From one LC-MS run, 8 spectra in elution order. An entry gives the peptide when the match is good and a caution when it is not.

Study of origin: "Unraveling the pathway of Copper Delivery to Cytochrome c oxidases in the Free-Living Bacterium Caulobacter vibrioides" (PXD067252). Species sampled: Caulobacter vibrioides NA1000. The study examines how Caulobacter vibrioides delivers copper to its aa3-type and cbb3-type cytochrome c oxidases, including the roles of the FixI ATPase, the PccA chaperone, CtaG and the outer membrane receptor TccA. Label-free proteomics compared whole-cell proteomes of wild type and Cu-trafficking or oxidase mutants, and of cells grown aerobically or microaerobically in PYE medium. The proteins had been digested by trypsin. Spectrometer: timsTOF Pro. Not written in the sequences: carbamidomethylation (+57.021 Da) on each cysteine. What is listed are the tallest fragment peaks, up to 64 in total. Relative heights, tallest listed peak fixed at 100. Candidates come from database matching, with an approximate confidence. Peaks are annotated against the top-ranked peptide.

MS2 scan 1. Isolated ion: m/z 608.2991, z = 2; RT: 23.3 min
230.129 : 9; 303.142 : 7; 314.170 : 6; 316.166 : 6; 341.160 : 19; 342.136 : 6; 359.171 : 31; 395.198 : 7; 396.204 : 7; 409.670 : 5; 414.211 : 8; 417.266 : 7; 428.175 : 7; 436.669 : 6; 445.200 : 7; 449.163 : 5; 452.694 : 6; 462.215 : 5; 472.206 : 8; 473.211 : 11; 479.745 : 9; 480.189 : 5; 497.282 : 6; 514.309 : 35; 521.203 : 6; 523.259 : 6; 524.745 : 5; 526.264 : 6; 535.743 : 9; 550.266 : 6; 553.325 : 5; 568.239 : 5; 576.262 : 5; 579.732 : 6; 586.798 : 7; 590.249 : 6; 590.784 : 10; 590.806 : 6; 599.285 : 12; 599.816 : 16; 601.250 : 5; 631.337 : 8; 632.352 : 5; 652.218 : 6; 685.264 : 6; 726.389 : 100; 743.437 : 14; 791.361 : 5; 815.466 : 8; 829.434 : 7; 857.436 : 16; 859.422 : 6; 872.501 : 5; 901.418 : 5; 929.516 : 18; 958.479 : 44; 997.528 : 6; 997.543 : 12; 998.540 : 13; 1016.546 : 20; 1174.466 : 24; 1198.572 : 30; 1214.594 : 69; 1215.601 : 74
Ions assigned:
514.309	y4
726.389	y6
857.436	y7
958.479	y8
479.745	y8 2+
359.171	b3
497.282	y4-NH3
341.160	b3-H2O
472.206	b4-H2O
230.129	a2
1215.601	precursor
What it could be:
* WATMPDPNRK (prob. 0.90)

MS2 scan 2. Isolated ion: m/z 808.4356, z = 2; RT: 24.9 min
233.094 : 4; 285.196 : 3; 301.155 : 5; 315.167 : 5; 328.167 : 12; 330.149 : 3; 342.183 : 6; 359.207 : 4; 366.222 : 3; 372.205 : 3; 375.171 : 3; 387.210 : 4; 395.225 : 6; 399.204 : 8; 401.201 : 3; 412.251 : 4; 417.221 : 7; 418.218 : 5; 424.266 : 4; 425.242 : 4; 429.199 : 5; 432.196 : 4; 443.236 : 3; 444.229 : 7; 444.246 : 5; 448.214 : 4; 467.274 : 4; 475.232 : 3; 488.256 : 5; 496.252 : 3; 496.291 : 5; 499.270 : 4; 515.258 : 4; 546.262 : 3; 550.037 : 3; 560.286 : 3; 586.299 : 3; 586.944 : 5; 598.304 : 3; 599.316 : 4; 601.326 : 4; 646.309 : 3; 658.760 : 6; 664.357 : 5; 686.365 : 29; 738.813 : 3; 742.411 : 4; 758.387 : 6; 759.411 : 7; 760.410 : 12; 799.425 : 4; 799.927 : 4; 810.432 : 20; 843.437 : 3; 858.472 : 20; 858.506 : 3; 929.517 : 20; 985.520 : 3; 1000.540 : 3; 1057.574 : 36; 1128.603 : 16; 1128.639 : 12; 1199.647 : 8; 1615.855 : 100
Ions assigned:
759.411	y8
858.472	y9
929.517	y10
1000.540	y11
1057.574	y12
1128.603	y13
1199.647	y14
686.365	y16 2+
417.221	b4
488.256	b5
758.387	b9
328.167	b3-H2O
399.204	b4-H2O
598.304	b7-H2O
799.425	precursor-H2O 2+
799.927	precursor-NH3 2+
1615.855	precursor
315.167	internal TAAA
375.171	internal MTAA
What it could be:
* LMTAAAGAAVGGAGVKRD (prob. 0.90)

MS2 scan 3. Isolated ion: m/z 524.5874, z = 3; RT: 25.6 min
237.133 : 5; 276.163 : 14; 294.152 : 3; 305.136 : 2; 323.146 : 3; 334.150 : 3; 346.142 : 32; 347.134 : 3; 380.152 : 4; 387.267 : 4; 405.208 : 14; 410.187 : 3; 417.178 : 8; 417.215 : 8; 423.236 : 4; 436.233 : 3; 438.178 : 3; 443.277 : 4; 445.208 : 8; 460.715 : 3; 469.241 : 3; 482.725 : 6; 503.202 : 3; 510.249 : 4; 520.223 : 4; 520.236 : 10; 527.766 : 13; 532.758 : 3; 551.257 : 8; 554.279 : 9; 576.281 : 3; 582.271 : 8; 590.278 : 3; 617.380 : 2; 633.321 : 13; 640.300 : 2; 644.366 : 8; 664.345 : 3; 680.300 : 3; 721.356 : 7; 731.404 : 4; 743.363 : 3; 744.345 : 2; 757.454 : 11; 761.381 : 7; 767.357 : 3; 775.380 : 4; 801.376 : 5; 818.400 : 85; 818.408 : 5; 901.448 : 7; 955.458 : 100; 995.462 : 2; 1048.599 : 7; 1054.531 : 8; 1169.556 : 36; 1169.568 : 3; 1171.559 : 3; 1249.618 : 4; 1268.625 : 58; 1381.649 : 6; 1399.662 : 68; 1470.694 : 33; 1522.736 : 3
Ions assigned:
276.163	y2
405.208	y3
520.236	y4
633.321	y5
761.381	y6
818.400	y7
955.458	y8
1054.531	y9
527.766	y9 2+
1169.556	y10
1268.625	y11
1399.662	y12
1470.694	y13
743.363	y6-H2O
744.345	y6-NH3
801.376	y7-NH3
576.281	y10-H2O 2+
1381.649	y12-H2O
237.133	internal VH
323.146	internal HGQ
346.142	internal MVD
417.178	internal AMVD
436.233	internal HGQL
What it could be:
* TAMVDVHGQLDETR (prob. 0.99)

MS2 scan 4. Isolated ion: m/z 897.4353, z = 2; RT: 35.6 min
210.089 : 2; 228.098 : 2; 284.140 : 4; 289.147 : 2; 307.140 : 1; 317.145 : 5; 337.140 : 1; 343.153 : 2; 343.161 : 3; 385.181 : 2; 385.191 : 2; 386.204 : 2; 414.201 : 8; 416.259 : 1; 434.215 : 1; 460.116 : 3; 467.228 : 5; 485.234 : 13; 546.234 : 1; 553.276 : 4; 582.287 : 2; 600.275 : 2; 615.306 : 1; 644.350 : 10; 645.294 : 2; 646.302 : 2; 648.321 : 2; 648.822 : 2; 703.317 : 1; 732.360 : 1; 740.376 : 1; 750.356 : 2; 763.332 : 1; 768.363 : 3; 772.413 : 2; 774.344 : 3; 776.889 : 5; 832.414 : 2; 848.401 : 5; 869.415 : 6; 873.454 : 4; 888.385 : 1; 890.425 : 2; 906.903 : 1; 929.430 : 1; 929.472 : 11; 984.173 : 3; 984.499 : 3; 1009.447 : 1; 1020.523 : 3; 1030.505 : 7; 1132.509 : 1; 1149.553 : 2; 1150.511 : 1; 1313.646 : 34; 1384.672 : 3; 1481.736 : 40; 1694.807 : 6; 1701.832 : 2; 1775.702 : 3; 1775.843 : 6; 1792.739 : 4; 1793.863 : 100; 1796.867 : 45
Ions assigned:
434.215	y3
644.350	y5
772.413	y6
873.454	y7
1020.523	y8
1149.553	y9
645.294	b6
774.344	b7
1150.511	b10
1132.509	b10-H2O
1793.863	precursor
What it could be:
* VPGNNYEFTQPIQMR (prob. 0.90)

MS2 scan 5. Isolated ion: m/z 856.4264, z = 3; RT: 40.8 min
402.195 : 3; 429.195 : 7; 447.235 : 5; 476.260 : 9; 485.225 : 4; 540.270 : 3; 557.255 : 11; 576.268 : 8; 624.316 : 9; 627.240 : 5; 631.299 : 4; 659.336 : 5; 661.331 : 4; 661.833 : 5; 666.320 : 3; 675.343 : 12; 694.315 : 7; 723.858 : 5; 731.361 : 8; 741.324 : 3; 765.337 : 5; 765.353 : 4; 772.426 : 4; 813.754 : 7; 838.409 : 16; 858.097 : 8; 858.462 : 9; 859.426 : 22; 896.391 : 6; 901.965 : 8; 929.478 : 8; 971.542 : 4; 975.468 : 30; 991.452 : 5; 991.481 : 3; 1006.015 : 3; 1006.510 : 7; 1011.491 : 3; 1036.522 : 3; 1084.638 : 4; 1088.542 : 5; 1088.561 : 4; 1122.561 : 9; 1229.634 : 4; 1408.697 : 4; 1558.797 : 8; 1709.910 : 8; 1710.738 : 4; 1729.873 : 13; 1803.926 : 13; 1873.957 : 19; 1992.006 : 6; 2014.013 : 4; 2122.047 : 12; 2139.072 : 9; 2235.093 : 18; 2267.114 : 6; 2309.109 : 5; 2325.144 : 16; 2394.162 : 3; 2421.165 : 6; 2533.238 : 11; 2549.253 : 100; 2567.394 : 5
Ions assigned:
447.235	y3
576.268	y4
675.343	y5
838.409	y6
975.468	y7
1088.561	y8
659.336	y11 2+
1558.797	y13
901.965	y15 2+
1873.957	y16
1006.015	y17 2+
2139.072	y18
2325.144	y20
429.195	b4
557.255	b5
694.315	b6
765.353	b7
896.391	b8
1122.561	b10
661.331	b12 2+
1408.697	b13
1729.873	b16
1992.006	b18
2235.093	b20
2421.165	b21
2122.047	y18-NH3
991.481	b9-H2O
731.361	b14-H2O 2+
666.320	a6
661.833	b12 2+ isotope
1006.510	y17 2+ isotope
What it could be:
* EIGEQHAMILQASALHYVENWK (prob. 0.99)

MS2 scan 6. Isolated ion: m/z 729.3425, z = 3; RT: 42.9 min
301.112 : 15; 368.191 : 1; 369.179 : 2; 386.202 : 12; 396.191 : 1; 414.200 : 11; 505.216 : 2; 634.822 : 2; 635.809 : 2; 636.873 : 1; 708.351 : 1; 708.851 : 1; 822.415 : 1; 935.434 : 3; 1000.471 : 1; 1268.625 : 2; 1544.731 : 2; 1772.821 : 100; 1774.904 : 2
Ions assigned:
935.434	y7
1268.625	y10
634.822	y10 2+
708.351	y11 2+
1544.731	y12
1772.821	y14
1000.471	y17 2+
301.112	b4
414.200	b5
396.191	b5-H2O
386.202	a5
708.851	y11 2+ isotope
What it could be:
* DAGGIPMEFPVHPIFENCR (prob. 0.90)

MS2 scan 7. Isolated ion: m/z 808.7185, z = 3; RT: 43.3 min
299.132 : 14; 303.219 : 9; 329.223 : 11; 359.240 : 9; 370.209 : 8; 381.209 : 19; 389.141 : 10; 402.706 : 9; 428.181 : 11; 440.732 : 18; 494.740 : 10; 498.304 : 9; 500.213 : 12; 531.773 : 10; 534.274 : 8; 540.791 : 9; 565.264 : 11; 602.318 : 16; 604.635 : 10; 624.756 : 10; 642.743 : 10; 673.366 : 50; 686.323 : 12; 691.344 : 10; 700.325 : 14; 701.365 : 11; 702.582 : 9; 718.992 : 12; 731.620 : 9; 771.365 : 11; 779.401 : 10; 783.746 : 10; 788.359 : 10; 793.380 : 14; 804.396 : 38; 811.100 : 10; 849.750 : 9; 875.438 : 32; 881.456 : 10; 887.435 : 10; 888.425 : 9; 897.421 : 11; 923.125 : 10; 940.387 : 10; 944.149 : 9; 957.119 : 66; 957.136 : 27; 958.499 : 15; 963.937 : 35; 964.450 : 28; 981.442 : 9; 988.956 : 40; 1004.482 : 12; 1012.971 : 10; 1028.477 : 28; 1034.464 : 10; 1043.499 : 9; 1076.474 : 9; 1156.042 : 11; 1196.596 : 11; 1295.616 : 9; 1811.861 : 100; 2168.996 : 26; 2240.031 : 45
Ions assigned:
303.219	y2
779.401	y6
440.732	y7 2+
540.791	y9 2+
691.344	y11 2+
793.380	y13 2+
1811.861	y15
963.937	y16 2+
2168.996	y18
2240.031	y19
1156.042	y20 2+
370.209	b4
1043.499	b10
897.421	y15-H2O 2+
1076.474	y18-NH3 2+
What it could be:
* IAANQDPEGFWDSLTFVDDKR (prob. 0.99)

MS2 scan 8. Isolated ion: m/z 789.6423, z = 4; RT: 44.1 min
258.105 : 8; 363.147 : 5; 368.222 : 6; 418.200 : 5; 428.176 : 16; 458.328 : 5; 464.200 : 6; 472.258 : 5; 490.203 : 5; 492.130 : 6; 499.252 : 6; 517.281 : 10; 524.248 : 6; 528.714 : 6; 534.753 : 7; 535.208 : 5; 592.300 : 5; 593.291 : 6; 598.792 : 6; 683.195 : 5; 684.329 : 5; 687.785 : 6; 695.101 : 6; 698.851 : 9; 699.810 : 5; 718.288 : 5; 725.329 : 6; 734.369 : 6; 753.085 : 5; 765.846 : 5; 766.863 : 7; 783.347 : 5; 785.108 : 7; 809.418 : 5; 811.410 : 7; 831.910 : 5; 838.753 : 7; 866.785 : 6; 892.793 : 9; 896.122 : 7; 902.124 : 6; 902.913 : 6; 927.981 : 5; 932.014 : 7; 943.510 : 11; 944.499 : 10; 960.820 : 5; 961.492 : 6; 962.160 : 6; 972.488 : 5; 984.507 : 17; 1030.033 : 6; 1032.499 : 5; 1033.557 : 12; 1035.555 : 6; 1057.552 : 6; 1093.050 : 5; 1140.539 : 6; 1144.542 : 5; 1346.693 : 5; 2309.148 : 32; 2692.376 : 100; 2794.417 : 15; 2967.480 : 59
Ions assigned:
458.328	y4
1033.557	y9
517.281	y9 2+
2309.148	y21
2692.376	y25
1346.693	y25 2+
960.820	y27 3+
2967.480	y28
363.147	b4
464.200	b5
258.105	b3-H2O
765.846	b16-H2O 2+
What it could be:
* STSSTPSAKPMAEMAAEFGLKPAEYDVVLK (prob. 0.60)
* other (prob. 0.40)